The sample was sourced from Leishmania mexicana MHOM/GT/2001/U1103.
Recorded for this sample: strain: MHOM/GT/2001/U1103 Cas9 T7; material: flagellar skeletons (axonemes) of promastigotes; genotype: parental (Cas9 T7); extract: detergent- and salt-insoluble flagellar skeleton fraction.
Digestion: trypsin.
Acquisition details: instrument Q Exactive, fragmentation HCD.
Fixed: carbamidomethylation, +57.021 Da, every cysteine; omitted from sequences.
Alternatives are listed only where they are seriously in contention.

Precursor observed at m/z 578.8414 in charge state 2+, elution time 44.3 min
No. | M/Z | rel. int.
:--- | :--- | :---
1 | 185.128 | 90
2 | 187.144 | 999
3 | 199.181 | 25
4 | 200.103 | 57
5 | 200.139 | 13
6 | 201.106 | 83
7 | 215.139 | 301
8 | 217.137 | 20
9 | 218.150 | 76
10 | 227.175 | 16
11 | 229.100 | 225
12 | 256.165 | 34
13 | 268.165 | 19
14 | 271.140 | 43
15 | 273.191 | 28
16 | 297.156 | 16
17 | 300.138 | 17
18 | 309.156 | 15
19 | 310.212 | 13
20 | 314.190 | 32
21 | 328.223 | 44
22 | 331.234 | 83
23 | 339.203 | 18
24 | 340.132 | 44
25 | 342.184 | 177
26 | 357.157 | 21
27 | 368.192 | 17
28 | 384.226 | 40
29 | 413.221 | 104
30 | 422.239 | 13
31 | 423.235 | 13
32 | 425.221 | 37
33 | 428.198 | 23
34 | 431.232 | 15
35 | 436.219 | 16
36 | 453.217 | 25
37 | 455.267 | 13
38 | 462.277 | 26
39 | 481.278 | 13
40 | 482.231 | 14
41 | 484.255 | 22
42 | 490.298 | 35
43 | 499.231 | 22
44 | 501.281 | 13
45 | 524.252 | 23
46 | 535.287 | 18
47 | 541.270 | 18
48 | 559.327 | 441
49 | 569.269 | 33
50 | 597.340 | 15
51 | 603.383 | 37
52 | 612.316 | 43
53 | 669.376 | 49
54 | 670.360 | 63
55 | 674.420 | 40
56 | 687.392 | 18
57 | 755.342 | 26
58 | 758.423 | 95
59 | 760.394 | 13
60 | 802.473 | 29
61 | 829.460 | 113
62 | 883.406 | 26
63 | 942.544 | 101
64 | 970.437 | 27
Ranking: {"TILAAQPMIAK": "99%"}
Modified residues: none; Chemical formula: C52H93N13O14S; Precursor error: -0.3 ppm; Explained intensity: 80%; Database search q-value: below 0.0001; Protein: Tubulin-tyrsoine ligase-like protein (LMXM_11_0400, E9ANI6); Neutral mass: 1155.668 Da; Order not fixed by the main ion series: T1-I2, A10-K11
Peaks accounted for: {"a2": 187.144, "y5": 559.327, "b2": 215.139, "internal-PM": 229.100, "internal-PMI": 342.184, "y8": 829.460, "internal-PMIA": 413.221, "y9": 942.544, "y7": 758.423, "internal-LA": 185.128, "y3": 331.234, "internal-PM-CO": 201.106, "y2": 218.150, "y6-NH3": 670.360, "internal-AQ": 200.103, "b3": 328.223, "internal-AAQ": 271.140, "internal-LAAQ": 384.226, "internal-LAA": 256.165, "y4": 462.277, "internal-IL-CO": 199.181, "internal-AQPM": 428.198, "internal-QPM": 357.157, "y6": 687.392, "internal-AAQP": 368.192, "internal-AQP": 297.156, "internal-IL": 227.175, "y2-H2O": 200.139, "b3-H2O": 310.212}